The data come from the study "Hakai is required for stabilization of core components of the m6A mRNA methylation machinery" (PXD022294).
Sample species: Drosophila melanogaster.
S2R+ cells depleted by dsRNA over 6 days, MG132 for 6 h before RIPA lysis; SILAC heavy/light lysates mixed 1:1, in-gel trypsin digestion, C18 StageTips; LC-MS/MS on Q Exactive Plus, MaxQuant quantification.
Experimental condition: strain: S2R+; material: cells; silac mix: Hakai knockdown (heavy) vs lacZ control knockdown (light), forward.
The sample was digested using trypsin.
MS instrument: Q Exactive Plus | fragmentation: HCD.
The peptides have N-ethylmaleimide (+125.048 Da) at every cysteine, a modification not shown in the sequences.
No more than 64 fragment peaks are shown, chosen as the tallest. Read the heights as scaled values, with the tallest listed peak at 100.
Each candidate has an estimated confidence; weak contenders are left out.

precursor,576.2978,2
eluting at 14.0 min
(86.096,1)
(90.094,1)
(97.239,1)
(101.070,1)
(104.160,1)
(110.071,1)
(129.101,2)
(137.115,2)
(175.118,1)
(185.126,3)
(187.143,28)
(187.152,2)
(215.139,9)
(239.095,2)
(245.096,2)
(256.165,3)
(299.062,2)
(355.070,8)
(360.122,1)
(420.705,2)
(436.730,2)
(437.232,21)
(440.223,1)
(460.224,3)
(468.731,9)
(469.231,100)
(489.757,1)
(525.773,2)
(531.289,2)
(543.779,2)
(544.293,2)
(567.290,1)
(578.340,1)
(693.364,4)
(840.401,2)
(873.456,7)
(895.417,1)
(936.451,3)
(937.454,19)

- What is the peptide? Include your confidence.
  #1 TLPM(ox)DEQK(+8)R(+10)	99%

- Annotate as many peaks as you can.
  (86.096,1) [imm. L/I]
(90.094,1) [?]
(97.239,1) [?]
(101.070,1) [imm. Q]
(104.160,1) [?]
(110.071,1) [?]
(129.101,2) [?]
(137.115,2) [?]
(175.118,1) [?]
(185.126,3) [y1+]
(187.143,28) [a2+]
(187.152,2) [?]
(215.139,9) [b2+]
(239.095,2) [?]
(245.096,2) [int. PM(ox)]
(256.165,3) [?]
(299.062,2) [?]
(355.070,8) [?]
(360.122,1) [int. PM(ox)D]
(420.705,2) [y6++]
(436.730,2) [?]
(437.232,21) [y7-CH4SO++]
(440.223,1) [?]
(460.224,3) [y7-H2O++]
(468.731,9) [?]
(469.231,100) [y7++]
(489.757,1) [?]
(525.773,2) [y8++]
(531.289,2) [?]
(543.779,2) [?]
(544.293,2) [?]
(567.290,1) [parent-H2O++]
(578.340,1) [y4+]
(693.364,4) [y5+]
(840.401,2) [y6+]
(873.456,7) [y7-CH4SO+]
(895.417,1) [?]
(936.451,3) [?]
(937.454,19) [y7+]